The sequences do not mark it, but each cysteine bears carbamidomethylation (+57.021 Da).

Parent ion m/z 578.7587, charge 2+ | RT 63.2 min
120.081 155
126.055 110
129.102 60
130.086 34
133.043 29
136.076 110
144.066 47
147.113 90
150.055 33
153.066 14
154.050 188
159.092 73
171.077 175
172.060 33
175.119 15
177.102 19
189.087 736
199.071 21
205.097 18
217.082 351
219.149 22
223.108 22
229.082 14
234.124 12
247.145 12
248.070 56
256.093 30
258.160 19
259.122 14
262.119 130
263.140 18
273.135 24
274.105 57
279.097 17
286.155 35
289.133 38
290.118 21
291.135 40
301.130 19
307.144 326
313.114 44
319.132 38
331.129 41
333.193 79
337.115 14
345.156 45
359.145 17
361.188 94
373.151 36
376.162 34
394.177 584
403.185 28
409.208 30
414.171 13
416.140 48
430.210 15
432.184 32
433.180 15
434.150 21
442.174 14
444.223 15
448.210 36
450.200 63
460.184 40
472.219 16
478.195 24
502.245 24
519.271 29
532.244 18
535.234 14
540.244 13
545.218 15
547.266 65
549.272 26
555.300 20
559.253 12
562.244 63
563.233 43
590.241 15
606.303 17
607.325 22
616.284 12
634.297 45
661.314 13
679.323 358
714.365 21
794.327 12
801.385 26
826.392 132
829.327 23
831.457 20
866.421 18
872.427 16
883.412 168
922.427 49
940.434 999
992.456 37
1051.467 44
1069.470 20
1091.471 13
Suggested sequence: SEGGFVWSCK, 0.99
PTMs: only the fixed ones
Elemental formula: C51H73N13O16S
Calculated monoisotopic mass: 1155.5019 Da
Error: +0.8 ppm
Matched intensity: 74%
Cleavages seen: 8 of 9
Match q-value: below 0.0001
From protein: Isocitrate dehydrogenase [NADP] (g.34857, A0A1B6GLY1)
Residues: 259-268
Observed mass: 1155.503 Da
Ion assignments: y1 (147.113), y2 (307.144), y3 (394.177), y5 (679.323), y6 (826.392), y7 (883.412), y8 (940.434), y9 (1069.470), b2 (217.082), b3 (274.105), b4 (331.129), b5 (478.195), y1-H2O (129.102), y1-NH3 (130.086), y2-H2O (289.133), y2-NH3 (290.118), y3-H2O (376.162), y4-H2O (562.244), y4-NH3 (563.233), y5-H2O (661.314), y8-H2O (922.427), y9-H2O (1051.467), b2-H2O (199.071), b3-H2O (256.093), b4-H2O (313.114), b5-H2O (460.184), b6-H2O (559.253), a2 (189.087), a5 (450.200), int. GF-CO (177.102), int. GF (205.097), int. FV-CO (219.149), int. FV (247.145), int. SC (248.070), int. VW-CO (258.160), int. GGF (262.119), int. VW (286.155), int. GGFV (361.188), int. WSC-H2O (416.140), int. WSC (434.150), Imm-F (120.081), Imm-C(cam) (133.043), Imm-W (159.092)

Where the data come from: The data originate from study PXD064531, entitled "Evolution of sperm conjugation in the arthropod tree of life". The sample: organism: Cuerna striata; material: spermatostyles (pooled from several males); extract: SDS-PAGE gel slice, in-gel tryptic digest; fraction: gel slice 3. Proteins were proteolysed with trypsin. The mass spectrometer used for acquisition was Orbitrap Fusion Lumos.